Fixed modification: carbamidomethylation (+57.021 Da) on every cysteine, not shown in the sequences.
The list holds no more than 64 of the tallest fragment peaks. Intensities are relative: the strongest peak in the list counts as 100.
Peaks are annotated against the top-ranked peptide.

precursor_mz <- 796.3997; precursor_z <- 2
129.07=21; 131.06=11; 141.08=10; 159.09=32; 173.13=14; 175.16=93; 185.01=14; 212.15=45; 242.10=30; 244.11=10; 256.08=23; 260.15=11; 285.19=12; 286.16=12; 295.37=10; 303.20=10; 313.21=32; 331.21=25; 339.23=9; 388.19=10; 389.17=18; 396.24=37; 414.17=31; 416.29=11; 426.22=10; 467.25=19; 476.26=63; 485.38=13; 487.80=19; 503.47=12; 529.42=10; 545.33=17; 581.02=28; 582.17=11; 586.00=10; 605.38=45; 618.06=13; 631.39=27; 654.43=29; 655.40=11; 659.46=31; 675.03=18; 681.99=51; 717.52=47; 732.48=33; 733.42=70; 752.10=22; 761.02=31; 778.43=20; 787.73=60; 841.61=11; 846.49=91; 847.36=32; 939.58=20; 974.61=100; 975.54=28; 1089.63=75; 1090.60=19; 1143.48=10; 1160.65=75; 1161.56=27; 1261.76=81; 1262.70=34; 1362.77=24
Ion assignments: 131.06 -> a2; 141.08 -> b2-H2O; 159.09 -> b2; 175.16 -> y1; 212.15 -> b3-H2O; 303.20 -> a4; 313.21 -> b4-H2O; 331.21 -> b4; 389.17 -> y3; 414.17 -> b5-H2O; 476.26 -> y4; 485.38 -> b6-H2O; 487.80 -> y8^2; 545.33 -> y9^2; 581.02 -> y10^2; 605.38 -> y5; 631.39 -> y11^2; 681.99 -> y12^2; 717.52 -> y13^2; 733.42 -> y6; 752.10 -> y14-H2O^2; 761.02 -> y14^2; 787.73 -> p-H2O^2; 846.49 -> y7; 847.36 -> y7 M+1; 974.61 -> y8; 975.54 -> y8 M+1; 1089.63 -> y9; 1090.60 -> y9 M+1; 1160.65 -> y10; 1161.56 -> y10 M+1; 1261.76 -> y11; 1262.70 -> y11 M+1; 1362.77 -> y12
ID: ASATTADKLQESVDR
Reliability: 99%
Chemical formula: C64H110N20O27
Theoretical neutral mass: 1590.7849 Da
Explained intensity: 74%
Cleavages seen: 13 of 14
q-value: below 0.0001
Organism: Mycolicibacterium smegmatis
Precursor neutral mass: 1590.785 Da
Order not shown by the fragments: V13-D14

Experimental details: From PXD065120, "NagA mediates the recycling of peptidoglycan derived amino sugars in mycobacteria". The sample was prepared from Mycolicibacterium smegmatis. Recorded for this sample: material: whole cells; medium: Middlebrook 7H9; time: mid-exponential phase (OD600 0.8); genotype: wild type. The digest was prepared with trypsin. The instrument in this experiment was Orbitrap Fusion. Expect fragment mass errors of up to 0.5 m/z.